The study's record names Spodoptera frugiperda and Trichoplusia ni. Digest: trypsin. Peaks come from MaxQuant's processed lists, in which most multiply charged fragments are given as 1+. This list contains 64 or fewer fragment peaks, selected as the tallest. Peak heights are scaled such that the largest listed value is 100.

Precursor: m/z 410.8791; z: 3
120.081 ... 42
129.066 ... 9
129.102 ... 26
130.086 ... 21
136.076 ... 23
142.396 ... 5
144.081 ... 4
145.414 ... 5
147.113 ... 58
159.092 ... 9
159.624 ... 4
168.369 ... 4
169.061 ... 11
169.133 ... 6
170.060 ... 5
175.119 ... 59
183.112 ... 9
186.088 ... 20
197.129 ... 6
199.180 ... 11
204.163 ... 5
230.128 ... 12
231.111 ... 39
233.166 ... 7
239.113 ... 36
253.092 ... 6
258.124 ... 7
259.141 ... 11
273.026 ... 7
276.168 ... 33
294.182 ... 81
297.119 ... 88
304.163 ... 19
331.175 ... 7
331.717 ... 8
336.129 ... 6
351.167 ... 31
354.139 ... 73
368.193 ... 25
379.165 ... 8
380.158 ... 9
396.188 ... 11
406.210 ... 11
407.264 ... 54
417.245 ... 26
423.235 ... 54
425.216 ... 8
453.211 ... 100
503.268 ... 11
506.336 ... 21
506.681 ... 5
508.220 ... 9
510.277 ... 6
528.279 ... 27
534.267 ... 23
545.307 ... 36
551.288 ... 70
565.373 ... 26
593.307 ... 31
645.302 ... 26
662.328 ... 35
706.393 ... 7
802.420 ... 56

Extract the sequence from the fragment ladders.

The precursor, m/z 410.8791 with charge state 3+, has neutral mass 1229.615 Da.

Here is the y series, read from the C-terminus and starting from water plus a proton (19.018):
y1 175.119: +156.101 = R
y2 276.168: +101.049 = T
y3 423.235: +147.067 = F
y4 551.288: +128.053 = Q
From: last y ion; to: whole peptide (MH+); difference: 679.33 = residues not identified by this step

Stepping through the b ions from the N-terminus, beginning from a proton (1.007):
b2 239.113: +238.106 = a mass that would fit H + T
b3 354.139: +115.026 = D
b4 453.211: +99.072 = V

Given the precursor mass, the b ion at 453.211 and the y ion at 551.288 break bonds that are 227.13 apart: a mass that would fit A + R, or L/I + N, or Q + V

Combined: [gap 238.106]DV[gap 227.13]QFTR. These steps give only the mass of each gap.

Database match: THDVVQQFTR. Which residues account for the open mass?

- TH: calculated 238.107, observed 238.106
- VQ: calculated 227.127, observed 227.13
Whole peptide: calculated 1229.615 Da, measured 1229.615.

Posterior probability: 99%
Labelled peaks: 453.211 b4 | 354.139 b3 | 551.288 y4 | 175.119 y1 | 423.235 y3 | 120.081 imm(F) | 239.113 b2 | 662.328 b6-H2O | 276.168 y2 | 534.267 b5-H2O | 259.141 y2-NH3 | 406.210 y3-NH3 | 396.188 b7-NH3²⁺ | 425.216 a4 | 331.175 y5-H2O²⁺ | 336.129 b3-H2O